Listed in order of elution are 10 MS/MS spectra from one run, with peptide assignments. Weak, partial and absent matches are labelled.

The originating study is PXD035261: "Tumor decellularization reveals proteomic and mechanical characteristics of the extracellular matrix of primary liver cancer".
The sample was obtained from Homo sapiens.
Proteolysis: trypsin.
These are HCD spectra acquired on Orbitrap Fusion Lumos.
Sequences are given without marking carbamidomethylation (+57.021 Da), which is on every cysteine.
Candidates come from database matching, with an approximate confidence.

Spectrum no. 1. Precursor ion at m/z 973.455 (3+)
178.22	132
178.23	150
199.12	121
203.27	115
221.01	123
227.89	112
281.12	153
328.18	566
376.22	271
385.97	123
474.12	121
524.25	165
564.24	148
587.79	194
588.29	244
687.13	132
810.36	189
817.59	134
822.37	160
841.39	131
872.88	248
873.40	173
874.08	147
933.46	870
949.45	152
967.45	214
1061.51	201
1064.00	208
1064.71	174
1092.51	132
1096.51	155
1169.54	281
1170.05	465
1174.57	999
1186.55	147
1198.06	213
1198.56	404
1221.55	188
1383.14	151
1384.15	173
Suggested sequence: GPSGPQGPGGP(+15.99)P(+15.99)GPKGNSGEP(+15.99)GAP(+15.99)GSKGDTGAK
Confidence: 15%
Other contenders: GPSGPQGPGGPP(+15.99)GP(+15.99)KGNSGEP(+15.99)GAP(+15.99)GSKGDTGAK 15%
Fragment assignments (best match):
376.22 → y4
933.46 → y10
1061.51 → y12
1174.57 → y13
587.79 → y13 2+
1064.00 → y23 2+
1092.51 → y24 2+
1169.54 → y26 2+
1198.06 → y27 2+
524.25 → b6
872.88 → b20 2+
281.12 → b4-H2O
564.24 → b7-NH3
967.45 → p-H2O 3+
588.29 → y13 2+ iso1
1170.05 → y26 2+ iso1
1198.56 → y27 2+ iso1

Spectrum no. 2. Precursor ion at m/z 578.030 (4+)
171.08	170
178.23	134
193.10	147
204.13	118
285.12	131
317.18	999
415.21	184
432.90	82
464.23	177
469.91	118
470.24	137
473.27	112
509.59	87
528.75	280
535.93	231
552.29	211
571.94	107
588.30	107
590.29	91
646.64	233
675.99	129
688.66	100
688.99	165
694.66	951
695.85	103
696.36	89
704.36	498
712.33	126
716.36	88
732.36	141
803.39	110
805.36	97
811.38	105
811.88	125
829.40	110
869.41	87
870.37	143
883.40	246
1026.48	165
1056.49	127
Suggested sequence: GGLGSP(+15.99)GPKGDKGEP(+15.99)GGP(+15.99)GADGVP(+15.99)GK
Confidence: 30%
Fragment assignments:
204.13 → y2
317.18 → y3
473.27 → y5
588.30 → y6
716.36 → y8
829.40 → y9
415.21 → y9 2+
1056.49 → y12
528.75 → y12 2+
646.64 → y21 3+
694.66 → y23 3+
732.36 → y24 3+
869.41 → y10-NH3
171.08 → int(P(+15.99)G)
285.12 → int(GGP(+15.99)G)

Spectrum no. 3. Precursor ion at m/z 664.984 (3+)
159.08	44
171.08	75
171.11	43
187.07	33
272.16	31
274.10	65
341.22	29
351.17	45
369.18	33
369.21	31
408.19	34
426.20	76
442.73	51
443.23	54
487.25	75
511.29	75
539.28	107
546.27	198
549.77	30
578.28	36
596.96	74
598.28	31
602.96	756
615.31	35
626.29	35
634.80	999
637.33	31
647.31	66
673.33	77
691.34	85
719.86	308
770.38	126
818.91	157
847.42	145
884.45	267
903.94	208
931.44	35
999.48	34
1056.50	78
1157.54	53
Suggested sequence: GEP(+15.99)GPTGLP(+15.99)GPP(+15.99)GERGGP(+15.99)GSR
Confidence: 70%
Fragment assignments:
549.77 → y11 2+
578.28 → y12 2+
634.80 → y13 2+
691.34 → y14 2+
719.86 → y15 2+
770.38 → y16 2+
818.91 → y17 2+
847.42 → y18 2+
903.94 → y19 2+
602.96 → y19 3+
187.07 → b2
626.29 → y13-NH3 2+
159.08 → a2
171.08 → int(P(+15.99)G)
171.11 → int(GL)
272.16 → int(TGL)
369.18 → int(P(+15.99)GPT)
369.21 → int(PTGL)
426.20 → int(P(+15.99)GPTG)
539.28 → int(P(+15.99)GPTGL)

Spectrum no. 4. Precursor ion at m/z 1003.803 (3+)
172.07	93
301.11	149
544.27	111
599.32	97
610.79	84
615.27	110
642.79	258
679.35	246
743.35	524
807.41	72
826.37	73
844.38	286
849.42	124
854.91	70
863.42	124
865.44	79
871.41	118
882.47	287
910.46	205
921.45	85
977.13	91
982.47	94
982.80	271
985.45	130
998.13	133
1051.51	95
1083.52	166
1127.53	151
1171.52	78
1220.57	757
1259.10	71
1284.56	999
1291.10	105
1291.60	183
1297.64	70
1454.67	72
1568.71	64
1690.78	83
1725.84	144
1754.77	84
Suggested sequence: NGEKGETGAP(+15.99)GLKGENGLP(+15.99)GENGAP(+15.99)GPM(+15.99)GPR
Confidence: 20%
Other contenders: NGEKGETGAP(+15.99)GLKGENGLP(+15.99)GENGAP(+15.99)GP(+15.99)MGPR 10%; NGEKGETGAP(+15.99)GLKGENGLP(+15.99)GENGAP(+15.99)GPMGP(+15.99)R 10%
Fragment assignments (best match):
743.35 → y7
871.41 → y9
985.45 → y10
1171.52 → y12
1284.56 → y13
642.79 → y13 2+
1454.67 → y15
1568.71 → y16
1754.77 → y18
1083.52 → y22 2+
1291.10 → y27 2+
172.07 → b2
301.11 → b3
615.27 → b6
844.38 → b9
1127.53 → b12
1725.84 → b18
863.42 → b18 2+
679.35 → y7-CH4SO
807.41 → y9-CH4SO
921.45 → y10-CH4SO
1220.57 → y13-CH4SO
610.79 → y13-CH4SO 2+
1690.78 → y18-CH4SO
1051.51 → y22-CH4SO 2+
1259.10 → y27-CH4SO 2+
826.37 → b9-H2O
854.91 → b18-NH3 2+
982.47 → p-CH4SO 3+
998.13 → p-NH3 3+
982.80 → p-CH4SO 3+ iso1
1291.60 → y27 2+ iso1

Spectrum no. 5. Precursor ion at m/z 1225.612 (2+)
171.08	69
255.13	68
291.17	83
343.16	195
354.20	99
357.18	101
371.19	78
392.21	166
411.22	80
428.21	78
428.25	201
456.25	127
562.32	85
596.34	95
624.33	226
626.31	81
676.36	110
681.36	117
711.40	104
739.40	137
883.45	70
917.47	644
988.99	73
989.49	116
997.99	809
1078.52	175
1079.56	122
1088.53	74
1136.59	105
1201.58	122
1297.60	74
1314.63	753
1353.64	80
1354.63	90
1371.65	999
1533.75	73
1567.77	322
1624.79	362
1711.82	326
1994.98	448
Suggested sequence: no confident match

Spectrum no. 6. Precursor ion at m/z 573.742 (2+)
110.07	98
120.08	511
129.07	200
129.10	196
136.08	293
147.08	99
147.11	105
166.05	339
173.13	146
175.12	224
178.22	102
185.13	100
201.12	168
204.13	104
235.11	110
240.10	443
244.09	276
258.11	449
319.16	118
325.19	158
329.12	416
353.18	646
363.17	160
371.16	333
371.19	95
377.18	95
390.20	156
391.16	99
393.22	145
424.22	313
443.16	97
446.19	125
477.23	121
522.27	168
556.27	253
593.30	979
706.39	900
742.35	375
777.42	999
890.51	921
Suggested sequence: AGDFLEANYM(+15.99)
Confidence: 99%
Fragment assignments:
166.05 → y1
329.12 → y2
443.16 → y3
129.07 → b2
244.09 → b3
391.16 → b4
363.17 → a4
120.08 → imm. F
136.08 → imm. Y

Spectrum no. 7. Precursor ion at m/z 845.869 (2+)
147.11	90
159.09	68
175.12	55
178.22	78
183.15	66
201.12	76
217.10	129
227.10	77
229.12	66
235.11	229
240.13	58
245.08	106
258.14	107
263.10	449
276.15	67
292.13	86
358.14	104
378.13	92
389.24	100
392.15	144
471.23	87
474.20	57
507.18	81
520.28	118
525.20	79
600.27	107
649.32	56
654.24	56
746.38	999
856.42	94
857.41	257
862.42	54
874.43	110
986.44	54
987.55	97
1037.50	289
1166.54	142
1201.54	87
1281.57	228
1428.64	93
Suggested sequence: FDFDEYQPEMLEK
Confidence: 99%
Fragment assignments:
147.11 → y1
276.15 → y2
389.24 → y3
520.28 → y4
649.32 → y5
746.38 → y6
874.43 → y7
1037.50 → y8
1166.54 → y9
1281.57 → y10
1428.64 → y11
263.10 → b2
525.20 → b4
654.24 → b5
258.14 → y2-H2O
856.42 → y7-H2O
857.41 → y7-NH3
235.11 → a2
227.10 → int(PE)
245.08 → int(DE)
292.13 → int(YQ)
358.14 → int(PEM)
378.13 → int(DFD)
392.15 → int(FDE)
471.23 → int(PEML)
507.18 → int(DFDE)
600.27 → int(PEMLE)

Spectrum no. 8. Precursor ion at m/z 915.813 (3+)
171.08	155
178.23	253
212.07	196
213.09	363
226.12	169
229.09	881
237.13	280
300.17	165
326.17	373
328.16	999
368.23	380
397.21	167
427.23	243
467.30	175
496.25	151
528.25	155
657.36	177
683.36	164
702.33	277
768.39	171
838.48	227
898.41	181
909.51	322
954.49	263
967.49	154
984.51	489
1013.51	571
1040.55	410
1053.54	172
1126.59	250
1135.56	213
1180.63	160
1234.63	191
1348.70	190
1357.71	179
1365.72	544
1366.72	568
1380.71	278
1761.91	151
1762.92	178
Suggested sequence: NNVVSVNKEPVAEPDIMATNGVVHVI
Confidence: 90%
Fragment assignments:
368.23 → y3
467.30 → y4
838.48 → y8
909.51 → y9
1040.55 → y10
1365.72 → y13
683.36 → y13 2+
1761.91 → y17
229.09 → b2
328.16 → b3
427.23 → b4
984.51 → b9
1180.63 → b11
1380.71 → b13
954.49 → b18 2+
1348.70 → y13-NH3
212.07 → b2-NH3
496.25 → b5-H2O
967.49 → b9-NH3
1234.63 → b12-NH3
300.17 → a3
213.09 → int(PD)
237.13 → int(VH)
326.17 → int(EPV)
397.21 → int(EPVA)
528.25 → int(PDIMA)
1366.72 → y13 iso1
1762.92 → y17 iso1

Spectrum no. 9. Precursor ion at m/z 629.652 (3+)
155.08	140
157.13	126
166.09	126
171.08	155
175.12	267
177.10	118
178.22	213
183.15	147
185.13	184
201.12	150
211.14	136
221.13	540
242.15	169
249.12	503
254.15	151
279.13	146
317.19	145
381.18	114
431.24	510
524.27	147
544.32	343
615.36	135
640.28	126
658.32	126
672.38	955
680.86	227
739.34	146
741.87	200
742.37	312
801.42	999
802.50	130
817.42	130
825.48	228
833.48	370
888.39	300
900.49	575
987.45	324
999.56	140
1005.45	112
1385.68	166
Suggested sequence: TFVGPPECVVEGALNAAR
Confidence: 99%
Fragment assignments:
175.12 → y1
317.19 → y3
431.24 → y4
544.32 → y5
615.36 → y6
672.38 → y7
801.42 → y8
900.49 → y9
999.56 → y10
1385.68 → y13
741.87 → y14 2+
249.12 → b2
888.39 → b8
987.45 → b9
221.13 → a2
155.08 → int(GP)
157.13 → int(AL-CO)
185.13 → int(AL)
242.15 → int(GAL)
254.15 → int(VGP)
381.18 → int(GPPE)
742.37 → y14 2+ iso1

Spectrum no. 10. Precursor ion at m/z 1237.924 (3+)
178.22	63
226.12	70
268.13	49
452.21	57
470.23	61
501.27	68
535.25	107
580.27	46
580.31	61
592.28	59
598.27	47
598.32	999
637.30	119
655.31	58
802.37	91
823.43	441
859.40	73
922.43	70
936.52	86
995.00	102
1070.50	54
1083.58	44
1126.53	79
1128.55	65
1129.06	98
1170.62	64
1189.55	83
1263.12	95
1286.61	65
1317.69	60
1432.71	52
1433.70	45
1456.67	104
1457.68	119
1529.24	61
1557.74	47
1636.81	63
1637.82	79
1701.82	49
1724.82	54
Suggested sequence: TGDAGPVGPP(+15.99)GPP(+15.99)GPP(+15.99)GPP(+15.99)GPPSAGFDFSFLPQPPQEK
Confidence: 35%
Fragment assignments:
501.27 → y4
598.32 → y5
823.43 → y7
936.52 → y8
1083.58 → y9
1170.62 → y10
1317.69 → y11
1432.71 → y12
1636.81 → y14
995.00 → y18 2+
1128.55 → y21 2+
1529.24 → y30 2+
1557.74 → y31 2+
655.31 → b8
922.43 → b11
1189.55 → b14
1286.61 → b15
1456.67 → b17
580.31 → y5-H2O
580.27 → b7-H2O
637.30 → b8-H2O
226.12 → int(PQ)
268.13 → int(GPP(+15.99))
452.21 → int(PPQE)
535.25 → int(PP(+15.99)GPP(+15.99)G)
1457.68 → b17 iso1
1637.82 → y14 iso1